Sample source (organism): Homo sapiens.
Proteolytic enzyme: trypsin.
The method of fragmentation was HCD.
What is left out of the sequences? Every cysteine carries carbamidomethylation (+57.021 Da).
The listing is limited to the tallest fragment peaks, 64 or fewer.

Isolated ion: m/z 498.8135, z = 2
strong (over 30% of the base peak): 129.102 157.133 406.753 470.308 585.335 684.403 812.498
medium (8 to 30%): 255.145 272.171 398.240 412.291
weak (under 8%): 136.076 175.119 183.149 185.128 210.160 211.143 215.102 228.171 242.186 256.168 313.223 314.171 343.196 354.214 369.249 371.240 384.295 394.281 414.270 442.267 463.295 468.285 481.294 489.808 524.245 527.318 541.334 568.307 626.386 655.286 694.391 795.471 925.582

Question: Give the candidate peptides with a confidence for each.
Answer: AIKVDVVPR
How sure: confident, 99%
Alternatives: nothing close

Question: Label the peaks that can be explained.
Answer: a2 (157.133), y1 (175.119), b2 (185.128), internal VD (215.102), internal KV (228.171), internal IK (242.186), y2-NH3 (255.145), y2 (272.171), b3 (313.223), internal VDV (314.171), internal KVD (343.196), y3-NH3 (354.214), y3 (371.240), a4 (384.295), b4-H2O (394.281), y7-NH3²⁺ (398.240), y7²⁺ (406.753), b4 (412.291), internal KVDV (442.267), y8²⁺ (463.295), y4 (470.308), precursor-H2O²⁺ (489.808), b5 (527.318), y5-NH3 (568.307), y5 (585.335), b6 (626.386), y6 (684.403), y7-NH3 (795.471), y7 (812.498), y8 (925.582)

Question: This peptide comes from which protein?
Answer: Cancer/testis antigen 55 (CT55, Q8WUE5), residues 91 to 99.